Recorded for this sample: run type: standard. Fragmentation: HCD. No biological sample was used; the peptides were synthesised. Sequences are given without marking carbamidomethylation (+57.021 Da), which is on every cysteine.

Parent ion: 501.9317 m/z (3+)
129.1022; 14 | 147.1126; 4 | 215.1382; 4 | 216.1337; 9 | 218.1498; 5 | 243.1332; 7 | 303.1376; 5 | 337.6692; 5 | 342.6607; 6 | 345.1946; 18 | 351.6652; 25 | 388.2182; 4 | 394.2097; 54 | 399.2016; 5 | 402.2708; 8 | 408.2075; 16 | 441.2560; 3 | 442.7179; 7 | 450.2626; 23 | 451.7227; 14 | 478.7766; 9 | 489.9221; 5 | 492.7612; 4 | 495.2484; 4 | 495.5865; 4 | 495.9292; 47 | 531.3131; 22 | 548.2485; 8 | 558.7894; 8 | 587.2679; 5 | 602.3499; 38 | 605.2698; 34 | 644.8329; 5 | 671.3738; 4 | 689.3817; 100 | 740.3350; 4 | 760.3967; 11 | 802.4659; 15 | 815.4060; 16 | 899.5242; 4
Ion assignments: 147.1126 (y1) | 218.1498 (y2) | 402.2708 (y4) | 531.3131 (y5) | 602.3499 (y6) | 689.3817 (y7) | 345.1946 (y7 2+) | 802.4659 (y8) | 899.5242 (y9) | 450.2626 (y9 2+) | 478.7766 (y10 2+) | 558.7894 (y11 2+) | 644.8329 (y13 2+) | 216.1337 (b2) | 388.2182 (b4) | 548.2485 (b5) | 605.2698 (b6) | 303.1376 (b6 2+) | 351.6652 (b7 2+) | 815.4060 (b8) | 408.2075 (b8 2+) | 451.7227 (b9 2+) | 129.1022 (y1-H2O) | 671.3738 (y7-H2O) | 441.2560 (y9-H2O 2+) | 342.6607 (b7-H2O 2+) | 399.2016 (b8-H2O 2+) | 442.7179 (b9-H2O 2+) | 495.9292 (prec-H2O 3+)
Suggested sequence: SKTACGPLSAEALAK
Estimated confidence: 99%
Error: -2.0 ppm; Share of listed intensity explained: 82%